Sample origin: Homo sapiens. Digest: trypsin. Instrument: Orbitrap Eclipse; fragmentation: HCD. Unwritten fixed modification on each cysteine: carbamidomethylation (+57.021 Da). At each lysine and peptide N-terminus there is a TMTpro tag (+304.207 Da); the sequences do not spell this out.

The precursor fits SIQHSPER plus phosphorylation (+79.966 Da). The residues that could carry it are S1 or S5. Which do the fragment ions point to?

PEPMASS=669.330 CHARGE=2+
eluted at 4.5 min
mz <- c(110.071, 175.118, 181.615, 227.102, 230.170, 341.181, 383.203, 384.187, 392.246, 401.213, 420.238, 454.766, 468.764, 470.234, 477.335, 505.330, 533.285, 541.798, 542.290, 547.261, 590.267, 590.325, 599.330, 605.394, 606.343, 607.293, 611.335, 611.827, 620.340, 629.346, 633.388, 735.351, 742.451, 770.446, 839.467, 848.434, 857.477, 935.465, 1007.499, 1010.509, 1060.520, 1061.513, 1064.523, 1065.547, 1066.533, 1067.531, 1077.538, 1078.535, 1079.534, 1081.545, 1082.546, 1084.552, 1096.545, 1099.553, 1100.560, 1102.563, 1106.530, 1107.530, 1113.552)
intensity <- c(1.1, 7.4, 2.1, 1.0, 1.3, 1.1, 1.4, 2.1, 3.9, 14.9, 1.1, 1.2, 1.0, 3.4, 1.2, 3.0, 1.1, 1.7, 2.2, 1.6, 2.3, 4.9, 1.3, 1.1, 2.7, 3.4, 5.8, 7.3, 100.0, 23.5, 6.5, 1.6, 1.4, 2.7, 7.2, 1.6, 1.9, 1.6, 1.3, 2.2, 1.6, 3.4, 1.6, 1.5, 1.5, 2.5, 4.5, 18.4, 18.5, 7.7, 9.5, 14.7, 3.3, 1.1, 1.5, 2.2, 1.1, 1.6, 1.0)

The assignment to S5 agrees with b1 at 392.246, b2 at 505.330 and b3 at 633.388, while the assignment to S1 does not. The peptide is SIQHS[Phospho]PER; the site is S5.

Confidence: 99%
Annotation: 620.340 precursor-H3PO4 2+, 401.213 y3, 175.118 y1, 839.467 b5-H3PO4, 633.388 b3, 392.246 b1, 607.293 y5-H3PO4, 470.234 y4-H3PO4, 505.330 b2, 770.446 b4, 384.187 y3-NH3, 848.434 y7-H3PO4, 735.351 y6-H3PO4, 383.203 y3-H2O, 742.451 a4, 477.335 a2, 420.238 b5-H3PO4 2+, 533.285 b7-H3PO4 2+, 110.071 Imm-H, 605.394 a3, 227.102 int PE, 468.764 b6-H3PO4 2+